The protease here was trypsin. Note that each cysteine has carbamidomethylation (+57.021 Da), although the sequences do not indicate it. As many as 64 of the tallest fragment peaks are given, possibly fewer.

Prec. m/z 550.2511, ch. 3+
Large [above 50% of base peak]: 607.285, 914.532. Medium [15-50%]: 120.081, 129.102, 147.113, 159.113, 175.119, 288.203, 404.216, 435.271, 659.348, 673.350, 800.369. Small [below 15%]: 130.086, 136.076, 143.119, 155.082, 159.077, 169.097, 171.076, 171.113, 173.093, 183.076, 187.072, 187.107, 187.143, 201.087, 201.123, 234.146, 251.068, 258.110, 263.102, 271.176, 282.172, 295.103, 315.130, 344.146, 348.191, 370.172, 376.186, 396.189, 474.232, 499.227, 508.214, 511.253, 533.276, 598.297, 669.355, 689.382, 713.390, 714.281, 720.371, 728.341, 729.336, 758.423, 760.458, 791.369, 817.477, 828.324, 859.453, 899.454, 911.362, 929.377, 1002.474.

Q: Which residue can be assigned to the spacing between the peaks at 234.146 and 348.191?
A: Delta = 114.045; match: asparagine (N) (residue mass 114.043).

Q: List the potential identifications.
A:
- FN(+0.98)AHGDANTIVCNSK (95%)

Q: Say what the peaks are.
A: 147.113 y1+, 234.146 y2+, 348.191 y3+, 508.214 y4+, 607.285 y5+, 720.371 y6+, 263.102 b2+, 714.281 b7+, 828.324 b8+, 929.377 b9+, 129.102 y1-H2O+, 130.086 y1-NH3+, 911.362 b9-H2O+, 120.081 immonium F

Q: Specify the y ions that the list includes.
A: y1, y2, y3, y4, y5 and y6.

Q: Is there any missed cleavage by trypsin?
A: No, none.

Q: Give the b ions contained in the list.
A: b2, b7, b8 and b9.